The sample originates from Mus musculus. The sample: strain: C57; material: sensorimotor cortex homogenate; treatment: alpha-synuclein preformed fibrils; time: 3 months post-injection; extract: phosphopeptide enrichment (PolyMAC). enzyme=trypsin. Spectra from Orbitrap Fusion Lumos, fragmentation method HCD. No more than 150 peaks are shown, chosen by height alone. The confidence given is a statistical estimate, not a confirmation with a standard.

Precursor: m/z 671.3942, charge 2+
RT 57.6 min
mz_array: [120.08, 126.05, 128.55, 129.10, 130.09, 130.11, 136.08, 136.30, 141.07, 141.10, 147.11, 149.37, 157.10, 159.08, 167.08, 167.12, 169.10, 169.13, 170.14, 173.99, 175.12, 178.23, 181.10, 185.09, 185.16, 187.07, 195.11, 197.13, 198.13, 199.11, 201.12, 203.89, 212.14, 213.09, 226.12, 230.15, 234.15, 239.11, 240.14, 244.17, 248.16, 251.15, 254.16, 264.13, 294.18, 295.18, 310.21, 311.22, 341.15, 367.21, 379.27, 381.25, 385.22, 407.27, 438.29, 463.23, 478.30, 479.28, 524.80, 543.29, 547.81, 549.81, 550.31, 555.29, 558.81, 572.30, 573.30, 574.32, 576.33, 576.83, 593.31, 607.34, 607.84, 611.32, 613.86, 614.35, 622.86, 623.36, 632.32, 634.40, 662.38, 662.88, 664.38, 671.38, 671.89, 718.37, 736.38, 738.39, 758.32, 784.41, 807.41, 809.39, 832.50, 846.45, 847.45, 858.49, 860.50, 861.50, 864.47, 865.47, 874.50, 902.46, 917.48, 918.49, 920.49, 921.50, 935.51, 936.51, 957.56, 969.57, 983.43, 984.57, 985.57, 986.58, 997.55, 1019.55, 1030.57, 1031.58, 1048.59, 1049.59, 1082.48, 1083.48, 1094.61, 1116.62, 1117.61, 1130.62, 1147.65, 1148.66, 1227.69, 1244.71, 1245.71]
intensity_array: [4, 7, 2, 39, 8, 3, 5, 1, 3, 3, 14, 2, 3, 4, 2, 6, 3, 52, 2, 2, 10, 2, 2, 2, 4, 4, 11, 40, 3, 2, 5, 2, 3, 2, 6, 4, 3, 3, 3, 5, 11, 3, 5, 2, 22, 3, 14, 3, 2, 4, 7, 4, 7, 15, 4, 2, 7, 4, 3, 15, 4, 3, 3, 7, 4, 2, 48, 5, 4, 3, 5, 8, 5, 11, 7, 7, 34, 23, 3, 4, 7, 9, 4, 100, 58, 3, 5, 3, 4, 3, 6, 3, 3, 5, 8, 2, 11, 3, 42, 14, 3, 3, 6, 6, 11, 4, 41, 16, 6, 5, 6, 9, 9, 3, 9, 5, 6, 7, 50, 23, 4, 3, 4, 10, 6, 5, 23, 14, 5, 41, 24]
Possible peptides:
  PPVIAPRPEHTK | 90%
Modifications: none; Molecular formula: C61H100N18O16; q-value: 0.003; Termini: one end was not made by the enzyme; Stretches of unproven order: P6-R7, P8-E9
Fragment ions:
147.11,y1+
248.16,y2+
385.22,y3+
611.32,y5+
864.47,y7+
935.51,y8+
1048.59,y9+
524.80,y9++
1147.65,y10+
1244.71,y11+
622.86,y11++
195.11,b2+
294.18,b3+
407.27,b4+
478.30,b5+
957.56,b9+
479.28,b9++
1094.61,b10+
547.81,b10++
129.10,y1-H2O+
130.09,y1-NH3+
230.15,y2-H2O+
367.21,y3-H2O+
593.31,y5-H2O+
846.45,y7-H2O+
847.45,y7-NH3+
918.49,y8-NH3+
1130.62,y10-NH3+
1227.69,y11-NH3+
613.86,y11-H2O++
167.12,a2+
379.27,a4+
662.38,prec-H2O++
662.88,prec-NH3++
141.10,internal AP-CO
169.10,internal AP
169.13,internal PV-CO
197.13,internal PV
239.11,internal HT
254.16,internal PR
310.21,internal PVI
381.25,internal PVIA
634.40,internal PVIAPR
718.37,internal PRPEHT
130.11,y1-H2O+ isotope
170.14,internal PV-CO isotope
198.13,internal PV isotope
295.18,b3+ isotope
311.22,internal PVI isotope
623.36,y11++ isotope
865.47,y7+ isotope
936.51,y8+ isotope
1049.59,y9+ isotope
1148.66,y10+ isotope
1245.71,y11+ isotope